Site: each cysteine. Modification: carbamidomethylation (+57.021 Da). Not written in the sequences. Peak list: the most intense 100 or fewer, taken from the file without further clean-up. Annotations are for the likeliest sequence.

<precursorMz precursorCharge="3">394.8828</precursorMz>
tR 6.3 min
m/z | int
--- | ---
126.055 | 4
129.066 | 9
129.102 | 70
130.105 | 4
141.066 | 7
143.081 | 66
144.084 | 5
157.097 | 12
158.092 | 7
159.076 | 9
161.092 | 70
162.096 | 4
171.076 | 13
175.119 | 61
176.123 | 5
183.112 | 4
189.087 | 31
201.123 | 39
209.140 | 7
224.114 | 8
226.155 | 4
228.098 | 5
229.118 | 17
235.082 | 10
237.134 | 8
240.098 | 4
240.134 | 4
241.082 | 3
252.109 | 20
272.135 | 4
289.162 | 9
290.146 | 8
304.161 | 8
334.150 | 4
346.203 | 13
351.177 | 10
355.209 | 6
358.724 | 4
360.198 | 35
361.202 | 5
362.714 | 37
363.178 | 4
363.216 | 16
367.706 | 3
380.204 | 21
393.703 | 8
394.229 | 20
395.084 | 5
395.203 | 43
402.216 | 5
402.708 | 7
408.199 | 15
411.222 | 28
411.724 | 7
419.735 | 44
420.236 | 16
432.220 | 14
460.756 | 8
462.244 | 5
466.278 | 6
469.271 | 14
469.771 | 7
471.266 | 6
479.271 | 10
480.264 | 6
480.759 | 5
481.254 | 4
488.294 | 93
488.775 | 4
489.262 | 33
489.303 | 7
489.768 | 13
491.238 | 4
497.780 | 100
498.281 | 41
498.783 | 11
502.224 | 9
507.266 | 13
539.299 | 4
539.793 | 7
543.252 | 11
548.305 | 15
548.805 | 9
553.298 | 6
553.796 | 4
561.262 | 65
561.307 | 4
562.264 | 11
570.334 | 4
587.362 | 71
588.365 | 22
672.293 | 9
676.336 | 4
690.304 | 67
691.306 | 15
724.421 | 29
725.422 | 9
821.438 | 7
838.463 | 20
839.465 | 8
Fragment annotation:
y1 +R	175.12
y2 +N	289.16
y3 +A	360.20
y4 +K	488.29
y5 +V	587.36
y6 +H	724.42
y6 2+	362.71
y7 +N	838.46
y7 2+	419.74
y8 2+ +V	469.27
y9 2+ +G	497.78
y10 2+ +T	548.31
b2 +ST	189.09
y1-NH3	158.09
y2-NH3	272.14
y4-NH3	471.27
y5-NH3	570.33
y7-NH3	821.44
y7-NH3 2+	411.22
y8-NH3 2+	460.76
y9-NH3 2+	489.26
y10-H2O 2+	539.30
y10-NH3 2+	539.79
b2-H2O	171.08
b3-H2O	228.10
a2	161.09
internal GV-CO	129.10
internal TG-H2O	141.07
internal GV	157.10
internal TG	159.08
internal HV-CO	209.14
internal NH-CO	224.11
internal HV	237.13
internal NH	252.11
internal VNH	351.18
internal GVNH	408.20
internal NHVK	479.27
internal GV-CO 13C	130.11
a2 13C	162.10
y1 13C	176.12
y3 13C	361.20
y6 2+ 13C	363.22
y7-NH3 2+ 13C	411.72
y7 2+ 13C	420.24
y8 2+ 13C	469.77
y9-NH3 2+ 13C	489.77
y9 2+ 13C	498.28
y9 2+ 13C2	498.78
y10 2+ 13C	548.81
y5 13C	588.37
y6 13C	725.42
y7 13C	839.47
Peptide call: STGVNHVKANR
Certainty: 99%
Other contenders: -
Mods: none | Matched intensity: 65% | Bond coverage: 10 of 10 | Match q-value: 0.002 | Measured neutral mass: 1181.627 Da | Residues the ladder does not order: none

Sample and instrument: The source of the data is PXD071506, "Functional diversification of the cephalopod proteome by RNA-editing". The study's record names Homo sapiens and Doryteuthis pealeii. The study examines how extensive ADAR-mediated RNA editing (protein recoding) in the squid Doryteuthis pealeii reshapes the proteome, covering protein abundance, stability, subcellular localization, post-translational modifications and enzyme activity. It uses multi-protease abundance proteomics, phosphoproteomics and solvent-shift assays, with follow-up functional work on edited variants of the E3 ligase MARCHF5. The protein sample was treated with trypsin for digestion. How were the spectra acquired? On Orbitrap Exploris 480, using HCD.